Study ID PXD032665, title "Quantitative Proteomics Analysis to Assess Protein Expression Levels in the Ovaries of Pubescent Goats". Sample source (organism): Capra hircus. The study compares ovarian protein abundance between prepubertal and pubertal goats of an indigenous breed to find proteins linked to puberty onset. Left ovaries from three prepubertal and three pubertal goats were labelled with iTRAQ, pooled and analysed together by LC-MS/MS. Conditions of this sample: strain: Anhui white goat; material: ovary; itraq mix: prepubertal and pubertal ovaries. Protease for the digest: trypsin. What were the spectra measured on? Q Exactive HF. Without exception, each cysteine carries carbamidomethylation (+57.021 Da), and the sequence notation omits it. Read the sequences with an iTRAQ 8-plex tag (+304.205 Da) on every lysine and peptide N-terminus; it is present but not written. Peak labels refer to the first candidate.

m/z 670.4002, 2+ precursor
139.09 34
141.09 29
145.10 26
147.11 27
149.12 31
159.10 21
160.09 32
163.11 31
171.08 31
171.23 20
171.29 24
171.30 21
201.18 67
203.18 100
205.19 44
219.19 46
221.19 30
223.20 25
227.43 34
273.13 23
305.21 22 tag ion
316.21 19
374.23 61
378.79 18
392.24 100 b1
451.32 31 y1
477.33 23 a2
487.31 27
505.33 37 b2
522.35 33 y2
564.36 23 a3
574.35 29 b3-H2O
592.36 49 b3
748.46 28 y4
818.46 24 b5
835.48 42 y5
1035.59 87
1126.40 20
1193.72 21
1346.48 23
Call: SISPEAK (0.95)
Molecular formula: C45[13C]14H102N14[15N]2O18 | Precursor error: -8.2 ppm | Bond coverage: 5 of 6 | Protein's organism: Capra hircus | Order not shown by the fragments: P4-E5